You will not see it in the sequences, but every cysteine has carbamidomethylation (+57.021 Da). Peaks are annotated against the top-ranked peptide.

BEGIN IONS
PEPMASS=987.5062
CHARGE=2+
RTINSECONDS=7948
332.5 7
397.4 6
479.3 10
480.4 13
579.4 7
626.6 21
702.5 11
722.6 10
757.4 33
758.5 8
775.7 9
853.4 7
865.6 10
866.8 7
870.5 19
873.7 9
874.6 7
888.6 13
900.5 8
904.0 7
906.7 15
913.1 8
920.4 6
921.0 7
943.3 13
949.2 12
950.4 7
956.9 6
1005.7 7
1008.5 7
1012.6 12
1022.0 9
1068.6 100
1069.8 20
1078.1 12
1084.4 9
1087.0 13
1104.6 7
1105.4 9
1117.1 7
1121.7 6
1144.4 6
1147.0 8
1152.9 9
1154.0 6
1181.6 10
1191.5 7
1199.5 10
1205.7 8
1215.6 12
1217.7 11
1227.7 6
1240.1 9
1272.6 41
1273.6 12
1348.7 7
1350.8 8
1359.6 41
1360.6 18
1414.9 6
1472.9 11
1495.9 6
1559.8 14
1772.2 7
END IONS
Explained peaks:
479.3: y4
757.4: y6
870.5: y7
1068.6: y9
1215.6: y10
1272.6: y11
1359.6: y12
1472.9: y13
1559.8: y14
873.7: y16++
702.5: b7
1104.6: b11
1217.7: b12
1348.7: b13
1495.9: b14
853.4: y7-NH3
921.0: y17-H2O++
397.4: b4-H2O
758.5: y6 iso1
1069.8: y9 iso1
1273.6: y11 iso1
1360.6: y12 iso1
ID: DISVSISGFPTIMFFKAN, 99%
Modifications: none | Explained intensity: 52% | Organism: Schizosaccharomyces pombe | Precursor neutral mass: 1972.998 Da | Order not fixed by the main ion series: D1-I2, S3-V4, P10-T11, F15-N18

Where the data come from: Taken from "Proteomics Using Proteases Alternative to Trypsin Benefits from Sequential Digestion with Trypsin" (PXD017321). In terms of species, the sample is from Schizosaccharomyces pombe OY26. Sample conditions: strain: oy26; material: whole cell lysate; extract: in-gel digest with AspN. The proteins were cleaved with Asp-N. Instrument: LTQ Orbitrap Elite, CID. Fragment masses are of low resolution, good to about 0.5 m/z.